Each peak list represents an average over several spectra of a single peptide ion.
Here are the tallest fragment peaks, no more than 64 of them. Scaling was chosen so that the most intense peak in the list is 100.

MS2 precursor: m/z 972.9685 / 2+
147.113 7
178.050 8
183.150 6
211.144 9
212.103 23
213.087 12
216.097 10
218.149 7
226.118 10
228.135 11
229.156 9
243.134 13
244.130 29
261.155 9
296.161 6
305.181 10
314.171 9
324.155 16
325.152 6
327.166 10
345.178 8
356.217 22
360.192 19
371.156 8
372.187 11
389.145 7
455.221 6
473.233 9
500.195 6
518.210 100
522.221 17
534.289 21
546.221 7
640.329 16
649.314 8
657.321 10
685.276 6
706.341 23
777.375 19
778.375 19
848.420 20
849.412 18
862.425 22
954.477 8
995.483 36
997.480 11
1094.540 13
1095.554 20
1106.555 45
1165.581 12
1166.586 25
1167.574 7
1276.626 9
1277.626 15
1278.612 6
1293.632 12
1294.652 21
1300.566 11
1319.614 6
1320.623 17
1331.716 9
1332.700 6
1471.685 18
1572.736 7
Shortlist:
1. SGVQTY(ox)QAVFAAGDGTASAK [very high]
Calculated mass: 1943.9225 Da
Share of listed intensity explained: 32%
Residues the ladder does not order: S1-V3, G15-A17
Labelled peaks: 147.11 y1; 218.15 y2; 226.12 b3-H2O; 244.13 b3; 305.18 y3; 372.19 b4; 455.22 b5-H2O; 473.23 b5; 534.29 y6; 649.31 y7; 706.34 y8; 777.38 y9; 778.38 y16-H2O++; 848.42 y10; 849.41 y10 isotope; 995.48 y11; 1094.54 y12; 1165.58 y13; 1276.63 y14-NH3; 1278.61 b13-H2O; 1293.63 y14

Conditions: Sample species: Escherichia coli. Peptides were fragmented with HCD.